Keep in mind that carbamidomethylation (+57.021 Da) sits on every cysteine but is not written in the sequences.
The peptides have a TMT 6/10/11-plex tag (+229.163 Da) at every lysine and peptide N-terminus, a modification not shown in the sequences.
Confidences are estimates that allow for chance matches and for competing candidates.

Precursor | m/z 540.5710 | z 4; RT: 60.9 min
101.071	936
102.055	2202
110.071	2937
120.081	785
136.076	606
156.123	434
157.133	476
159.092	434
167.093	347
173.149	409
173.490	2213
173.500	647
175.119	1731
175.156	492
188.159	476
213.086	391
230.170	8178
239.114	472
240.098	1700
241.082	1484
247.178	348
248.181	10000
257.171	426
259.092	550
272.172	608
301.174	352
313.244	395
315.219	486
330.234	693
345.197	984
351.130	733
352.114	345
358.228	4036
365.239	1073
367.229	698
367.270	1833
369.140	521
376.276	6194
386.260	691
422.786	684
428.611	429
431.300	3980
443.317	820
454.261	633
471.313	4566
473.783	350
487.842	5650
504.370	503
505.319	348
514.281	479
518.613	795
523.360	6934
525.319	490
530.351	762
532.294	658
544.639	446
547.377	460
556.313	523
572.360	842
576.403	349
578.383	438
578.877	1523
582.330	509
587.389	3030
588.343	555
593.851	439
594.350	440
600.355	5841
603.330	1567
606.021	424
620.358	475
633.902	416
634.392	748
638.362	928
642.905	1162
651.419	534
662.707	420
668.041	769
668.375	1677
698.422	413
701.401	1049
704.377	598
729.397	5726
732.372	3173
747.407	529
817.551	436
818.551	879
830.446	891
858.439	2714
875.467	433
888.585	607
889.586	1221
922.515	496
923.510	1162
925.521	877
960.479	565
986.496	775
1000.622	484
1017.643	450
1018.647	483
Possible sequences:
* QLEEEQQALQKK, 99%
Mods: only the fixed ones; Formula: C86[13C]12H166N21[15N]3O29; Precursor error: -0.8 ppm; Explained intensity: 54%; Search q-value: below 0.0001; Precursor neutral mass: 2158.255 Da; Residues the ladder does not order: none
Fragment assignments:
imm(Q)	101.071
imm(E)	102.055
intact tag	230.170
internal EE-H2O	241.082
internal EE	259.092
a1	330.234
b1	358.228
y2^2	367.270
y1	376.276
y3-NH3^2	422.786
y3^2	431.300
a2	443.317
b2	471.313
y4^2	487.842
y5^2	523.360
a3	572.360
y6-NH3^2	578.877
y6^2	587.389
b3	600.355
y7-NH3^2	642.905
y7^2	651.419
a4	701.401
b4	729.397
a5	830.446
b5	858.439
b6	986.496

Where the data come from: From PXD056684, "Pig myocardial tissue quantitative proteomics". Species of origin: Sus scrofa domesticus. Sample conditions: strain: Large White; material: myocardial tissue. Enzyme: trypsin. The measurements used Orbitrap Fusion as the mass spectrometer and HCD for fragmentation.